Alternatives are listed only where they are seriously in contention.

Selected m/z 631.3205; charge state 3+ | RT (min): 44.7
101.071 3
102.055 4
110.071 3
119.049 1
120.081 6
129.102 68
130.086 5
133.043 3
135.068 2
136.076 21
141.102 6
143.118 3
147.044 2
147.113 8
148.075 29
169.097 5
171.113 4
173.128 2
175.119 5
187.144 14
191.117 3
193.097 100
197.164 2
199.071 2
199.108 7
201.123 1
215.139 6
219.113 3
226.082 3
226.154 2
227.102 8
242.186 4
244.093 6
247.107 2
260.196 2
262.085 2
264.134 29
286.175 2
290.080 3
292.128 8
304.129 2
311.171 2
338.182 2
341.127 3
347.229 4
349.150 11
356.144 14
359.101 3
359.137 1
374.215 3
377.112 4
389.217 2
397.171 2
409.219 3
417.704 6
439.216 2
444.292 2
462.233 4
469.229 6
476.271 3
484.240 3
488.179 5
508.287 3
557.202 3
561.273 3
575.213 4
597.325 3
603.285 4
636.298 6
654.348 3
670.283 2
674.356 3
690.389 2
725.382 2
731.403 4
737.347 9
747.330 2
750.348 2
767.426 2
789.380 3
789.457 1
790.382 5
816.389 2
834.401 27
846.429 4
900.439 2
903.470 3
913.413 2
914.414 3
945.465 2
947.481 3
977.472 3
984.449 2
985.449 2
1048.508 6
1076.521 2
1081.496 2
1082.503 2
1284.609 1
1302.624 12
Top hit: [Carbamidomethyl]-YAGLKPEELPTC[Carbamidomethyl]ESLK - 0.75; another sequence or form - 0.25
Ions assigned:
a1	193.097
y1-H2O	129.102
a2	264.134
y7	834.401
imm(Y)	136.076
internal PEE	356.144
y11	1302.624
b3	349.150
y6	737.347
internal PE	227.102
b2	292.128
y1	147.113
internal PT	199.108
y5	636.298
internal PEEL	469.229
y7++	417.704
y1-NH3	130.086
internal PTC[Carbamidomethyl]E	488.179
internal GL	171.113
y3	347.229
internal PTC[Carbamidomethyl]ES	575.213
b4	462.233
y10++	603.285
imm(E)	102.055
y2-H2O	242.186
internal C[Carbamidomethyl]ES	377.112
internal C[Carbamidomethyl]E	290.080
internal C[Carbamidomethyl]ES-H2O	359.101
imm(C(cam))	133.043
internal KPEE	484.240
internal PTC[Carbamidomethyl]-H2O	341.127
y8	947.481
y4	476.271
internal GL-CO	143.118
b8	945.465
y2	260.196
y7-H2O	816.389
internal KP	226.154
internal TC[Carbamidomethyl]	262.085
internal SL-CO	173.128
y9	1076.521
y11-H2O	1284.609
internal SL	201.123
internal PTC[Carbamidomethyl]	359.137

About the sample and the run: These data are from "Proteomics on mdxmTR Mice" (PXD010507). Organism of origin: Mus musculus. Experimental condition: strain: mdxmTR; material: skeletal muscle. Peptides were generated by digestion with trypsin. Acquired on Q Exactive.